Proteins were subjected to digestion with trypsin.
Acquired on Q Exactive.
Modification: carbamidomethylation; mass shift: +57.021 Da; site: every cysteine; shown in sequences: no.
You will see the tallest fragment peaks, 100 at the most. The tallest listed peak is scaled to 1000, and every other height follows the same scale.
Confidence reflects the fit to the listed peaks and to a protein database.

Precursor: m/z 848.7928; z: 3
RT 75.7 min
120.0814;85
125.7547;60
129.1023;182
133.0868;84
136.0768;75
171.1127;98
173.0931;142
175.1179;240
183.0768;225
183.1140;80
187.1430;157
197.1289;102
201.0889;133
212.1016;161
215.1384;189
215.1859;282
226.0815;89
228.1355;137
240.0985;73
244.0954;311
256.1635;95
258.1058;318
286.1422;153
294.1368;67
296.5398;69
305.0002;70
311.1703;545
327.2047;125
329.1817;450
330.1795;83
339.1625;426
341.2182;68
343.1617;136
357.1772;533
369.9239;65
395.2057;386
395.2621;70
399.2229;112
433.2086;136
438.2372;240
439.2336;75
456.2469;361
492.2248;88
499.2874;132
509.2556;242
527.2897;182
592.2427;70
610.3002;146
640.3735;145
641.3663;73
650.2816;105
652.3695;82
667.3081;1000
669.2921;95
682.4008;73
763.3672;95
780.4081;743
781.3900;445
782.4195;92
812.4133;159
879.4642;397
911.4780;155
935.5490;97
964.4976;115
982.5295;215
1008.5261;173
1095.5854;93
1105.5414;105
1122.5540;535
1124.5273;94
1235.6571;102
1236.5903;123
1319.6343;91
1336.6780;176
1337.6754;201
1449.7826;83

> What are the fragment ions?
175.12 is y1, 395.21 is y3, 509.26 is y4, 610.30 is y5, 667.31 is y6, 780.41 is y7, 879.46 is y8, 1008.53 is y9, 1122.55 is y10, 1235.66 is y11, 1336.68 is y12, 1449.78 is y13, 201.09 is b2, 258.11 is b3, 357.18 is b4, 456.25 is b5, 527.29 is b6, 812.41 is b9, 911.48 is b10, 982.53 is b11, 1095.59 is b12, 492.22 is y4-17, 650.28 is y6-17, 763.37 is y7-17, 1105.54 is y10-17, 1319.63 is y12-17, 183.08 is b2-18, 240.10 is b3-18, 339.16 is b4-18, 438.24 is b5-18, 964.50 is b11-18, 173.09 is a2, 329.18 is a4, 499.29 is a6, 171.11 is internal-VA, 187.14 is internal-LT-28, 197.13 is internal-LT-18, 215.14 is internal-LT, 226.08 is internal-NE-18, 228.14 is internal-LN, 244.10 is internal-NE, 286.14 is internal-GLD, 327.20 is internal-AGVV, 341.22 is internal-VAGL, 343.16 is internal-NEV, 399.22 is internal-LDVA, 136.08 is Imm-Y, 1337.68 is y12 isotope

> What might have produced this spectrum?
EAGVVAGLDVALLTLNEVLGTNGYR (prob. 99%)

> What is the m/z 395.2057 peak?
m/z 395.2057 = y3; the last 3 residues (GYR), charge 1+.

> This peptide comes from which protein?
Nicotinate-nucleotide pyrophosphorylase [carboxylating] (nadC, P9WJJ7), residues 49 to 73.

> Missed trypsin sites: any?
None.